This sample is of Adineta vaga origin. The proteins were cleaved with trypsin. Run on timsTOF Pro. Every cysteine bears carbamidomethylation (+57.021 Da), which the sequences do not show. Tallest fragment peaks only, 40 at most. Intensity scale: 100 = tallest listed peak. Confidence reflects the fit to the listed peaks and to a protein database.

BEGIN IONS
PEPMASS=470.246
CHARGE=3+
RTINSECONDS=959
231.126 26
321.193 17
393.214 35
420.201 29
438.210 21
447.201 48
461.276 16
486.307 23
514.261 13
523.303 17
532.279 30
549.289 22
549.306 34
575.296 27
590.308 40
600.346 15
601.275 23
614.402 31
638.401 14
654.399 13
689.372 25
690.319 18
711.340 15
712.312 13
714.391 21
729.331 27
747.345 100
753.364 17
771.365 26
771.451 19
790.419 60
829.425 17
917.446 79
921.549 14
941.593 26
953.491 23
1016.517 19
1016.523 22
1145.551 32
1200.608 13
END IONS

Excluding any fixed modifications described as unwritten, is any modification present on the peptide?
Modifications to report: none.

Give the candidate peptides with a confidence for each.
KYTVGLGDKHYQ
Probability correct: 0.99
Other possibilities: -

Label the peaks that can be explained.
b3 at 393.21, internal GDKH at 438.21, y3 at 447.20, b5-NH3 at 532.28, b5 at 549.31, y4 at 575.30, y5 at 690.32, y6-H2O at 729.33, y6 at 747.35, y8 at 917.45, y9 at 1016.52